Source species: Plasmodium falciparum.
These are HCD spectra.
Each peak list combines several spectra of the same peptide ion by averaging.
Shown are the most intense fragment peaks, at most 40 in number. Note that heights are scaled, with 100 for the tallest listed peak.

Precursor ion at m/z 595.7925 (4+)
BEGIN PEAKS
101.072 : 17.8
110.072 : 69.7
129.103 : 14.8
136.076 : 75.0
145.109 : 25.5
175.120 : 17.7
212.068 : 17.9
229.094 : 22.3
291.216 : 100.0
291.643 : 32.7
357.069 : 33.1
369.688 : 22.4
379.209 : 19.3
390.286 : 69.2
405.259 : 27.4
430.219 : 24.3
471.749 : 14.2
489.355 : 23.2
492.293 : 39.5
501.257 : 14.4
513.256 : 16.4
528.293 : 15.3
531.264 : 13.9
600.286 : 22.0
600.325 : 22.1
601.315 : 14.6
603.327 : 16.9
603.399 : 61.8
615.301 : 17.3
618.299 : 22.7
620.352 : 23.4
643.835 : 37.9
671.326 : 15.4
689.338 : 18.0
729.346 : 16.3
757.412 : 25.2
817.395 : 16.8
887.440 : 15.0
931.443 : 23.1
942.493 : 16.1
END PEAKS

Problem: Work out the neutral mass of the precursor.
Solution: It is 2379.141 Da, since (m/z − 1.00728) × 4 gives that value.

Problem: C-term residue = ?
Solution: That is lysine (K).

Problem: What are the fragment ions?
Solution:
ion	m/z
Imm-Q	101.072
Imm-H	110.072
Imm-Y	136.076
intact tag	145.109
internal-NN	229.094
y1	291.216
y5++	379.209
y2	405.259
b3	430.219
y7++	471.749
y3	492.293
b4-H2O	513.256
y8++	528.293
b4	531.264
b5-H2O	600.286
y10++	600.325
y4-NH3	603.327
b5	618.299
y4	620.352
y11++	643.835
b6-H2O	671.326
b6	689.338
y5	757.412
b7	817.395
b8	931.443
y7	942.493

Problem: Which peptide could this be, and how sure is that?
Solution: (+144.10)-GNNTSAQNYSGSLGQHQSNK(+144.10), 0.99

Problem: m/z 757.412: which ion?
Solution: Peak at m/z 757.412, assigned y5: the last 5 residues (HQSNK), charge 1+.

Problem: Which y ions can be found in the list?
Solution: y1, y2, y3, y4, y5, y7, y8, y10 and y11.